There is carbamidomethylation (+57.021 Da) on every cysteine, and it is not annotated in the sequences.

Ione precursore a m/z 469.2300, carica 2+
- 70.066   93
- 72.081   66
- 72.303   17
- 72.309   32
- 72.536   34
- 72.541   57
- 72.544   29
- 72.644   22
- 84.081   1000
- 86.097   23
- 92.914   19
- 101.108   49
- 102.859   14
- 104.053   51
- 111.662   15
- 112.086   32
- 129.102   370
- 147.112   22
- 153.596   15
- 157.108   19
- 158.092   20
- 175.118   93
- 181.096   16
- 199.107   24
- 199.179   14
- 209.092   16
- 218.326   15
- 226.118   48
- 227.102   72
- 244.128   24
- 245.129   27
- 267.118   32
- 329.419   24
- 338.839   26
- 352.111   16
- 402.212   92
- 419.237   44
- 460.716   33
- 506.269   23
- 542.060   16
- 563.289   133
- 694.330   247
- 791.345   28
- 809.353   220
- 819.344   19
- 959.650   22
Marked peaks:
- 70.066: P immonium
- 84.081: K-NH3 immonium
- 101.108: a1
- 104.053: M immonium
- 112.086: R-NH3 immonium
- 157.108: y1-H2O
- 158.092: y1-NH3
- 175.118: y1
- 226.118: b2-H2O
- 227.102: b2-NH3
- 244.128: b2
- 402.212: y3-NH3
- 419.237: y3
- 460.716: precursor-NH3 2+
- 506.269: y4
- 563.289: y5
- 694.330: y6
- 791.345: y7-H2O
- 809.353: y7
Best candidate: KDMGSPFR
Reliability: secure, 99%
Not ruled out: none found
Mods: none
Formula: C40H64N12O12S
Calculated monoisotopic mass: 936.4487 Da
Mass error: -3.5 ppm
Explained intensity: 70%
Backbone bonds with an ion: 6 of 7
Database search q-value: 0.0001
Protein: Putative Signal peptide peptidase SppA (NITMOv2_3323, A0A0K2GFI8)
Protein positions: 181-188
Species: Nitrospira moscoviensis
Measured neutral mass: 936.445 Da

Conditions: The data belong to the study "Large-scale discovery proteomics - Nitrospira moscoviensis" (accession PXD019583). Sample from Nitrospira moscoviensis. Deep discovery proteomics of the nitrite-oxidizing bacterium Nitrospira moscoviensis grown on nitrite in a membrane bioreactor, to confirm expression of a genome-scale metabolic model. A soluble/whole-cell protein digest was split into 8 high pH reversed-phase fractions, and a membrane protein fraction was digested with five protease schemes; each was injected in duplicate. Conditions of this sample: run type: fraction series; strain: M-1; genome: NZ_CP011801.1; material: cells; medium: NOB mineral salts medium with nitrite; setting: membrane bioreactor, steady state; extract: soluble protein fraction, high pH reversed-phase fractionated; fraction: high pH fraction 4. Digestion of the proteins employed trypsin. Instrument | Q Exactive.